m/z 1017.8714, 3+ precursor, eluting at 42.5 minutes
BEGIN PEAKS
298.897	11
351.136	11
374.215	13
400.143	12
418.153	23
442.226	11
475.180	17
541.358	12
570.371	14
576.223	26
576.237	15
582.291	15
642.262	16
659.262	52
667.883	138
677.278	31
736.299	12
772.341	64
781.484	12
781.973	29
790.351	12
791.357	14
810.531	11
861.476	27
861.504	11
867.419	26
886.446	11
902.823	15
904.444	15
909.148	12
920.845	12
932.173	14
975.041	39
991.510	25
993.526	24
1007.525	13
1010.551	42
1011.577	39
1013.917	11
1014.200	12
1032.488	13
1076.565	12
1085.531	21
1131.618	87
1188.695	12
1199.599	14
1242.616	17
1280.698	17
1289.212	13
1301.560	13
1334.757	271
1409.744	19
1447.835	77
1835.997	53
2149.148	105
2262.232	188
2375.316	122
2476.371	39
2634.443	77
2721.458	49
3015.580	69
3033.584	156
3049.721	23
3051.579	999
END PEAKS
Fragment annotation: 570.371: y4, 1334.757: y11, 667.883: y11++, 1447.835: y12, 1835.997: y15, 975.041: y16++, 1010.551: y17++, 2149.148: y18, 2262.232: y19, 1131.618: y19++, 2375.316: y20, 2476.371: y21, 1289.212: y22++, 2634.443: y23, 2721.458: y24, 418.153: b5, 475.180: b6, 576.223: b7, 677.278: b8, 790.351: b9, 1032.488: b11, 1280.698: y22-NH3++, 400.143: b5-H2O, 659.262: b8-H2O, 772.341: b9-H2O, 1085.531: b12-H2O, 3051.579: precursor
Potential peptides:
1. DGSASGTTLLEALDC(cam)ILPPTRPTDK(cam)PLR (outside chance, 35%)
2. anything else (favoured, 65%)
Precursor neutral mass: 3050.592 Da

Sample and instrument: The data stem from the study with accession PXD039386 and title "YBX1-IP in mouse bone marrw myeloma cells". The biological source of the sample is Mus musculus. Sample details: material: bone marrow myeloma cells; treatment: immunoprecipitation with anti-YBX1 antibody; extract: YBX1 immunoprecipitate, in-gel trypsin digest. Enzyme used for proteolysis: trypsin. Data were collected with CID fragmentation on Q Exactive HF.